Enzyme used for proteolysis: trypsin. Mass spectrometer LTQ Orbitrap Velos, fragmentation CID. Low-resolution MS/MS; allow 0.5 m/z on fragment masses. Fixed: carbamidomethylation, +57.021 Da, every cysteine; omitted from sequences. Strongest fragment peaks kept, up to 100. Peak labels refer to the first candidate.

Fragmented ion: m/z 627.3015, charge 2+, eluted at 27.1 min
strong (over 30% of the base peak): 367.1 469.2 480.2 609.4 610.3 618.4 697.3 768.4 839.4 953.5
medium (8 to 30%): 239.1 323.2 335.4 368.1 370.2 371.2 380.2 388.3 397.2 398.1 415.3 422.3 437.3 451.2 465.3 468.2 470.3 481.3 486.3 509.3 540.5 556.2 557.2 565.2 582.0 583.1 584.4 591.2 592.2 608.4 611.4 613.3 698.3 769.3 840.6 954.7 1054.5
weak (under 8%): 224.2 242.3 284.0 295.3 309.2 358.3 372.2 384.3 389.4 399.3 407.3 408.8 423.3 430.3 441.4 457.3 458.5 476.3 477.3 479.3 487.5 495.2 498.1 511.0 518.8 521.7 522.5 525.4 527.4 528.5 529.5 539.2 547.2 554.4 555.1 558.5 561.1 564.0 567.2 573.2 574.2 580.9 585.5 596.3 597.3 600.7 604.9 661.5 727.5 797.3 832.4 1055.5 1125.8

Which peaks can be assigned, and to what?
422.3: y4, 509.3: y5 +S, 697.3: y7 +ST, 768.4: y8 +A, 839.4: y9 +A, 953.5: y10 +N, 1054.5: y11 +T, 415.3: b5, 486.3: b6 +A, 557.2: b7 +A, 832.4: b10 +STS, 397.2: b5-H2O, 398.1: b5-NH3, 468.2: b6-H2O, 469.2: b6-NH3, 539.2: b7-H2O, 592.2: y6-H2O or y13++, 618.4: parent-H2O++, 423.3: y4 isotope, 470.3: b6-NH3 isotope, 698.3: y7 isotope, 769.3: y8 isotope, 840.6: y9 isotope, 954.7: y10 isotope, 1055.5: y11 isotope

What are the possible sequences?
1. AGATNAASTSSSTK [99%]

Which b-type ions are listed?
b5, b6, b7 and b10.

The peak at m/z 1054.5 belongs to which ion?
m/z 1054.5 is y11: the last 11 residues (TNAASTSSSTK), charge 1+.